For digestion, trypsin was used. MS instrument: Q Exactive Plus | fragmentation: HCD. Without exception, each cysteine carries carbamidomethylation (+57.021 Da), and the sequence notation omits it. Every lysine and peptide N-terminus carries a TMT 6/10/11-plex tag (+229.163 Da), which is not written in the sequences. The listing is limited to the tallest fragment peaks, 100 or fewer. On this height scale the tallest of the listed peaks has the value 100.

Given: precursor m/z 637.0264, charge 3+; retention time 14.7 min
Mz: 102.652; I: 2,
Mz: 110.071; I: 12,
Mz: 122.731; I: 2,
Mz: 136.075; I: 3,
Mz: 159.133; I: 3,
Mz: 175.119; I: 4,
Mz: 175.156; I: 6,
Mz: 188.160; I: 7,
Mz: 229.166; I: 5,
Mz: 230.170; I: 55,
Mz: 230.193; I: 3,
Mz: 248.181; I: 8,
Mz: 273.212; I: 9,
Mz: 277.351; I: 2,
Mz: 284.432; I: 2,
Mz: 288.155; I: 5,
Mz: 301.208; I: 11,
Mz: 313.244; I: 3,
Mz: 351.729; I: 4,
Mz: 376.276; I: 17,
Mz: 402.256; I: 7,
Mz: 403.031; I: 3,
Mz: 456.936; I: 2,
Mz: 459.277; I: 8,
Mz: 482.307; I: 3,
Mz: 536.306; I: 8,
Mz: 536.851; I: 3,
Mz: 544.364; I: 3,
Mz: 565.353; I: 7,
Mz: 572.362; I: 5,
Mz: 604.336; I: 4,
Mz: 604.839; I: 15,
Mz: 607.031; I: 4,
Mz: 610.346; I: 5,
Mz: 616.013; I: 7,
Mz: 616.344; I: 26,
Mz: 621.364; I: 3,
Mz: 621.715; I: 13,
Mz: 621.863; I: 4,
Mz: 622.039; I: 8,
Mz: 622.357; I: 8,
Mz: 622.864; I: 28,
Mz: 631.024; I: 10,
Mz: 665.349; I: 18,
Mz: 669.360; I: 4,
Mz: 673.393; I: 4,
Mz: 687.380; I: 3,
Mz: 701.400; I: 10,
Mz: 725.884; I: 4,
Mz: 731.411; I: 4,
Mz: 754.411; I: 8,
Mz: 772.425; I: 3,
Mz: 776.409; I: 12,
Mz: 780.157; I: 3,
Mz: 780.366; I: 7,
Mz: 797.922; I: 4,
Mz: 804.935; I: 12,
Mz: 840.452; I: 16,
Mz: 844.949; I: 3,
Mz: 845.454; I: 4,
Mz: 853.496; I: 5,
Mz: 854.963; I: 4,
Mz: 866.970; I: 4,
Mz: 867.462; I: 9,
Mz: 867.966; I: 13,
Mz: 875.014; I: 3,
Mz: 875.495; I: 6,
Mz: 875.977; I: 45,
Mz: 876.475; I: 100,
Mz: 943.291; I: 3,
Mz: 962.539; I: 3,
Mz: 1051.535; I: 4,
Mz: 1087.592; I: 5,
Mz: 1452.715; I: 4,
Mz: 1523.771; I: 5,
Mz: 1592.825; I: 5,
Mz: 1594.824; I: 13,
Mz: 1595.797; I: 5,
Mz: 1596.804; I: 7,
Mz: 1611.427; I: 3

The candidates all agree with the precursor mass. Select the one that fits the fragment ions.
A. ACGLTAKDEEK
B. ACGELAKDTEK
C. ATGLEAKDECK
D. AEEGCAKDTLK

ATGLEAKDECK, choice C. Ion types: b and y; matched: 3 for A, 3 for B, 16 for C and 3 for D.

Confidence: 99%
Peak annotations: {"tag ion": 230.170, "a1+": 273.212, "b1+": 301.208, "y1+": 376.276, "b2+": 402.256, "b3+": 459.277, "y2+": 536.306, "a4+": 544.364, "b7++": 565.353, "b4+": 572.362, "y6++": 604.839, "b8++": 622.864, "parent-H2O+++": 631.024, "y3+": 665.349, "y7++": 669.360, "b9++": 687.380, "b5+": 701.400, "y9++": 754.411, "y4+": 780.366, "y10++": 804.935}